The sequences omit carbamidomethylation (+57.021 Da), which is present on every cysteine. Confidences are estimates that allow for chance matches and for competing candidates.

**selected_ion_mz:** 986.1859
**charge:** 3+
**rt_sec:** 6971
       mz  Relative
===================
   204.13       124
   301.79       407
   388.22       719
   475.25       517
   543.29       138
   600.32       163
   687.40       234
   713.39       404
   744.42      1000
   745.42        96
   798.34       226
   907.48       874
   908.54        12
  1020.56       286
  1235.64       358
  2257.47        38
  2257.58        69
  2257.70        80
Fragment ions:
204.13,y2+
388.22,y4+
475.25,y5+
687.40,y7+
744.42,y8+
907.48,y9+
1020.56,y10+
543.29,b5+
600.32,b6+
713.39,b7+
Possible sequences: {"AVVW[+15.9949]AGLPSQENGNALVDVLYGLVSPSGK": "35%"}

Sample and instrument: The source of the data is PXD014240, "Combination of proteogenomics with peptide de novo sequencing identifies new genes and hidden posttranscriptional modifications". The material is from Sordaria macrospora. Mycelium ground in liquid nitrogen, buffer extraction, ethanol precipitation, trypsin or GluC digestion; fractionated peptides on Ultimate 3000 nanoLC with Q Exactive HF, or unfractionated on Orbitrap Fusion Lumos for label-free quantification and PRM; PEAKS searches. The sample: strain: R19027 (wild type); genotype: wild type; genome: PRJNA391581; material: mycelium; time: 7 days; medium: BMM liquid medium; method: trypsin digestion, pH 8. The protease used was trypsin.